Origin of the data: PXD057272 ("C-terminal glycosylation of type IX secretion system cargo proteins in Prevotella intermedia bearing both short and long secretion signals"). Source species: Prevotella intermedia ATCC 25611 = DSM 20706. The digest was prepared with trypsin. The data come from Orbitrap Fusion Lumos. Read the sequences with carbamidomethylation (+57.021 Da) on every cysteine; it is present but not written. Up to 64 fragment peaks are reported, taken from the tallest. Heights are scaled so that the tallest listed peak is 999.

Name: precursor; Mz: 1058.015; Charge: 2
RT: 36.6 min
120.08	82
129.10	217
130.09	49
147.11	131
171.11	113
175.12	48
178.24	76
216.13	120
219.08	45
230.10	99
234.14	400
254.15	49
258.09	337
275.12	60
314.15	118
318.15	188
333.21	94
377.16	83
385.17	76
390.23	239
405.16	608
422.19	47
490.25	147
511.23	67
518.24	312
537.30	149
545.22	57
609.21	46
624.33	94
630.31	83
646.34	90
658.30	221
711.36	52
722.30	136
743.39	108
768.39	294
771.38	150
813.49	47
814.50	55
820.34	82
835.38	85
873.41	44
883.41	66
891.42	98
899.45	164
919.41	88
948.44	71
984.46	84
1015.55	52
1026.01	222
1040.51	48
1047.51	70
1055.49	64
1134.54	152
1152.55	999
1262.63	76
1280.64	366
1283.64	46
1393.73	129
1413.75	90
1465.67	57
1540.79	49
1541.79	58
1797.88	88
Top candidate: IGM(+15.99)PCFIKPATDGSSFGVSK - 0.99
Calculated mass: 2114.0176 Da; Matched intensity: 82%; Backbone bonds with an ion: 17 of 19; From protein: D-alanine--D-alanine ligase (ddl, A0A2M8TVZ4); Protein positions: 155-174; Protein's organism: Prevotella intermedia; Measured neutral mass: 2114.015 Da
Identified fragments:
mz,ion
147.11,y1
234.14,y2
333.21,y3
390.23,y4
537.30,y5
624.33,y6
711.36,y7
768.39,y8
883.41,y9
984.46,y10
1055.49,y11
1152.55,y12
1280.64,y13
1393.73,y14
1540.79,y15
1797.88,y17
899.45,y17 2+
171.11,b2
318.15,b3
722.30,b6
835.38,b7
129.10,y1-H2O
130.09,y1-NH3
216.13,y2-H2O
1134.54,y12-H2O
1262.63,y13-H2O
254.15,b3-CH4SO
511.23,b5-CH4SO
658.30,b6-CH4SO
771.38,b7-CH4SO
1283.64,b12-CH4SO
1026.01,prec-CH4SO 2+
230.10,PC-CO internal
258.09,PC internal
385.17,PATD internal
405.16,PCF internal
518.24,PCFI internal
646.34,PCFIK internal
743.39,PCFIKP internal
120.08,imm(F)
1541.79,y15 M+1